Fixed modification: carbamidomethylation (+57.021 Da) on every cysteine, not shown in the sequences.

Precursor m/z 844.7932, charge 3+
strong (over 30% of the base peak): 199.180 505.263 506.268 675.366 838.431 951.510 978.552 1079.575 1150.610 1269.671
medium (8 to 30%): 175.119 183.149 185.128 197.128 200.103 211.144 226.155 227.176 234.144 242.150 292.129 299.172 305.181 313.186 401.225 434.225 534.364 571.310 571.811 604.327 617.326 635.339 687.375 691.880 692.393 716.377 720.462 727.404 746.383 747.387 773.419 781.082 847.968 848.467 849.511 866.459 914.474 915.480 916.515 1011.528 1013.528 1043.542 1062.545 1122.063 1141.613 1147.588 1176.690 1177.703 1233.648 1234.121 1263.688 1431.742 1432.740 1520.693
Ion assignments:
m/z 234.14: y2
m/z 305.18: y3
m/z 434.23: y4
m/z 505.26: y5
m/z 604.33: y6
m/z 675.37: y7
m/z 838.43: y8
m/z 951.51: y9
m/z 1079.58: y10
m/z 1150.61: y11
m/z 1263.69: y12
m/z 211.14: b2
m/z 534.36: b5
m/z 720.46: b7
m/z 849.51: b8
m/z 978.55: b9
m/z 1141.61: b10
m/z 1269.67: b11
m/z 1062.55: y10-NH3
m/z 687.38: y13-H2O(2+)
m/z 183.15: a2
m/z 185.13: internal-IA
m/z 200.10: internal-AQ
m/z 242.15: internal-QI
m/z 292.13: internal-YQ
m/z 313.19: internal-QIA
Possible peptides:
  IPLPISVEEYQIAQLYAVAEASK [0.98]
Mods: none
Formula: C117H186N26O36
Monoisotopic mass: 2531.3523 Da
Bonds covered: 17 of 22
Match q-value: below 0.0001
Taxon: Nematostella vectensis
Stretches of unproven order: I1-P2, L3-I5, S6-V7, S22-K23

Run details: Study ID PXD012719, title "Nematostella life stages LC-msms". The sample is from Nematostella vectensis. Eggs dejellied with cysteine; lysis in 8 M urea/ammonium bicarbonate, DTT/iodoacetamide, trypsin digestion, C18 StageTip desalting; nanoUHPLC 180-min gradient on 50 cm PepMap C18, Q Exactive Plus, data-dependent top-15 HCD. Protein cleavage by trypsin. For these spectra the fragmentation method was HCD.